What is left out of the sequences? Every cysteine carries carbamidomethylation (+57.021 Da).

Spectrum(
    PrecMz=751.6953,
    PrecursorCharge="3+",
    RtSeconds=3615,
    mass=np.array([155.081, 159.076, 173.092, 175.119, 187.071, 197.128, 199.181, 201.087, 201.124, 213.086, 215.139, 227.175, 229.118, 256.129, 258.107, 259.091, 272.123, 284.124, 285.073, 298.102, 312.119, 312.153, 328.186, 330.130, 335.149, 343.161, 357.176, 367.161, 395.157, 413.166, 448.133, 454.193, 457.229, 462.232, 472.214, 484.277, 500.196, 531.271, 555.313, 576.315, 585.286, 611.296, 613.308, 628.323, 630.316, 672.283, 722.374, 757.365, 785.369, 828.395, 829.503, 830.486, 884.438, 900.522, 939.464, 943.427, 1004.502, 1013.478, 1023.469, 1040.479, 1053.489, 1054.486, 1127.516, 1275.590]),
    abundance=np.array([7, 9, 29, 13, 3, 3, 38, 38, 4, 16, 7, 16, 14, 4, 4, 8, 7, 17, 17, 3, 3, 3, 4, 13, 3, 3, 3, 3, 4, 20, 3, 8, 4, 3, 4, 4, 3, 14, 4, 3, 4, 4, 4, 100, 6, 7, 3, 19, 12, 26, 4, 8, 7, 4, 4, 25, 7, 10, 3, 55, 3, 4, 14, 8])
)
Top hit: AEEAGVDLVEISPN(+0.98)AEPPVCR (confidence 99%)
Elemental formula: C95H153N25O36S; Mass error: +0.4 ppm; Share of listed intensity explained: 73%; Bond coverage: 15 of 20; Source protein: Translation initiation factor IF-3 (infC, P0A709); Position in protein: 46-66; Species: Escherichia coli; Observed mass: 2252.064 Da
Annotation:
175.119,y1
335.149,y2
531.271,y4
628.323,y5
757.365,y6
828.395,y7
943.427,y8
472.214,y8²⁺
1040.479,y9
1127.516,y10
201.087,b2
330.130,b3
672.283,b7
785.369,b8
884.438,b9
1013.478,b10
611.296,y5-NH3
1023.469,y9-NH3
312.119,b3-H2O
173.092,a2
159.076,int(N(+0.98)A-CO)
187.071,int(N(+0.98)A)
197.128,int(PV)
201.124,int(IS)
213.086,int(PN(+0.98))
229.118,int(DL)
258.107,int(EAG)
259.091,int(EE)
272.123,int(GVD)
284.124,int(PN(+0.98)A)
328.186,int(VDL)
343.161,int(AGVD)
357.176,int(EAGV)
413.166,int(PN(+0.98)AE)
457.229,int(DLVE)

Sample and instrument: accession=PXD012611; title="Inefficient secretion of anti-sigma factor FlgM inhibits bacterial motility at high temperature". The sample is from Escherichia coli. SLS lysis with heat and sonication, reduction, alkylation, trypsin digestion, C18 cleanup; pooled peptides split into 6 high-pH fractions for library; nanoLC C18 on Q Exactive Plus, DDA top10 for library, DIA 19 windows for samples. Conditions of this sample: run type: fraction series; material: cells; pool: peptides of all growth temperatures (37°C and 42°C); extract: high pH reversed-phase peptide fraction. The digestion used trypsin.